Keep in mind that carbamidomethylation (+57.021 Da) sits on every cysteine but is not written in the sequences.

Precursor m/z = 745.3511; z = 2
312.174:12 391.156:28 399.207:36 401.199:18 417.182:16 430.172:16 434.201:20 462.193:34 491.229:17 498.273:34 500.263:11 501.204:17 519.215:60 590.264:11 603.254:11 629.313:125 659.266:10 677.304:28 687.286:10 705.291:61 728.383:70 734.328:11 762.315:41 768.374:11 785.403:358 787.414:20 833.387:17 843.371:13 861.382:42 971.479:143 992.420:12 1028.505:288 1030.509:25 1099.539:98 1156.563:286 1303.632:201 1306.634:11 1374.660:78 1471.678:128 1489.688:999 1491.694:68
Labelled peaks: 312.174: y2 +HR | 399.207: y3 +S | 498.273: y4 +V | 629.313: y5 +M | 728.383: y6 +V | 785.403: y7 +G | 971.479: y8 +W | 1028.505: y9 +G | 1099.539: y10 +A | 1156.563: y11 +G | 1303.632: y12 +F | 1374.660: y13 +A | 391.156: b4 | 462.193: b5 +A | 519.215: b6 +G | 705.291: b7 +W | 762.315: b8 +G | 861.382: b9 +V | 992.420: b10 +M | 768.374: y7-NH3 | 501.204: b6-H2O | 687.286: b7-H2O | 843.371: b9-H2O | 434.201: a5 | 833.387: a9 | 1489.688: precursor
Putative peptide: DAFGAGWGVMVSHR
Assignment confidence: 99%
Elemental formula: C66H96N20O18S
Monoisotopic mass: 1488.6932 Da
Error: -3.7 ppm
Explained intensity: 89%
Cleavages seen: 12 of 13
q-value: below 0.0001
Neutral mass: 1488.688 Da
Order not shown by the fragments: H13-R14

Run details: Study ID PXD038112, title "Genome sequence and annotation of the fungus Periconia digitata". The biological material was derived from Periconia digitata. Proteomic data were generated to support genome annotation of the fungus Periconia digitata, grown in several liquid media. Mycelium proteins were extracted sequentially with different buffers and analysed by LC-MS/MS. Mycelium ground in liquid nitrogen, sequential Tris/NaCl/urea/guanidine extraction, reduction, alkylation, trypsin digestion, C18 cleanup; nanoUHPLC timsTOF Pro PASEF DDA, Aurora C18 column, 57 min gradient. Experimental condition: strain: Y3 (CNCM I-4278); material: mycelium. The proteins had been digested by trypsin. MS/MS acquired on timsTOF Pro.